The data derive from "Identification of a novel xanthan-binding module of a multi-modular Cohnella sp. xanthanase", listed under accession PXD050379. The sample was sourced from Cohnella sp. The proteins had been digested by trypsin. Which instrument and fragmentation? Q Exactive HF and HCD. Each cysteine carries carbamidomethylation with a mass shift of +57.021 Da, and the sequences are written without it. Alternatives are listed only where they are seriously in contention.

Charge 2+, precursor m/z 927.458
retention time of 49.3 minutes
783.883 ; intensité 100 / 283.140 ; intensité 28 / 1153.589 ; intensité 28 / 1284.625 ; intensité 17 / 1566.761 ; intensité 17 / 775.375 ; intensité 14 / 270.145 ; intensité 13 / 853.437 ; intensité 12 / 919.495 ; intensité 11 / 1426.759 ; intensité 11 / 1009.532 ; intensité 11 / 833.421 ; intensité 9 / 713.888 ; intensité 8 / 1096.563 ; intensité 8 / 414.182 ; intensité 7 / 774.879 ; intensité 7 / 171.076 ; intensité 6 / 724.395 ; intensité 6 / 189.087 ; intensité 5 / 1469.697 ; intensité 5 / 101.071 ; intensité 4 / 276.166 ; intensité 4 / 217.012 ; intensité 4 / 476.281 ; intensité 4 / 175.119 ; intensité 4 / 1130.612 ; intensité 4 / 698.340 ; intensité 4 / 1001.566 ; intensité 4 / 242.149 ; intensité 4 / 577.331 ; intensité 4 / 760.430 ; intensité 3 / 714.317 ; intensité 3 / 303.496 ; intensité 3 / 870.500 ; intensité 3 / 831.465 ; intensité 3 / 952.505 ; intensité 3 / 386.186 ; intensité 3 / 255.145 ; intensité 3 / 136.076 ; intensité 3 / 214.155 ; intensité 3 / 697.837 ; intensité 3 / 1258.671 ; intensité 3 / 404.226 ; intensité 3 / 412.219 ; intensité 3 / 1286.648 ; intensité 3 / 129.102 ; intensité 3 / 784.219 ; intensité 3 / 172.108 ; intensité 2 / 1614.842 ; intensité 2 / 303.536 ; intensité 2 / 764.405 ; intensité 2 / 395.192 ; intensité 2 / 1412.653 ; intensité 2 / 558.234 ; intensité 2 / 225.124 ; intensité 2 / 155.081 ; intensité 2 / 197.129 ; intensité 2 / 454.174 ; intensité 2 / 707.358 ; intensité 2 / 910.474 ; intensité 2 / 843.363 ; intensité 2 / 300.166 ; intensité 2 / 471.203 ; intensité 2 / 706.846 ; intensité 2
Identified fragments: 101.071 [immonium Q], 155.081 [int. PG], 171.076 [b2-18], 175.119 [y1], 189.087 [b2], 197.129 [int. VP], 270.145 [b3-18], 276.166 [y2], 283.140 [int. PGQ], 414.182 [int. PGQM], 471.203 [int. PGQMG], 476.281 [y4], 558.234 [int. PGQMGS], 577.331 [y5], 697.837 [y13-18(2+)], 698.340 [y13-17(2+)], 706.846 [y13(2+)], 724.395 [y6], 774.879 [y15-18(2+)], 775.375 [y15-17(2+)], 783.883 [y15(2+)], 833.421 [y16(2+)], 853.437 [y7], 952.505 [y8], 1009.532 [y9], 1096.563 [y10], 1153.589 [y11], 1284.625 [y12], 1469.697 [y14], 1566.761 [y15]
Leading candidate: STVPGQMGSGVEFTSITR, 99%
Mods: none
Formula: C78H128N22O28S
Calculated mass: 1852.8989 Da
Backbone bonds with an ion: 15 of 17
Source protein: Flagellar hook-associated protein 1 (flgK, A0ABT6TVU5)
Measured neutral mass: 1852.901 Da
Residues whose order the peaks leave open: S1-T2, S15-I16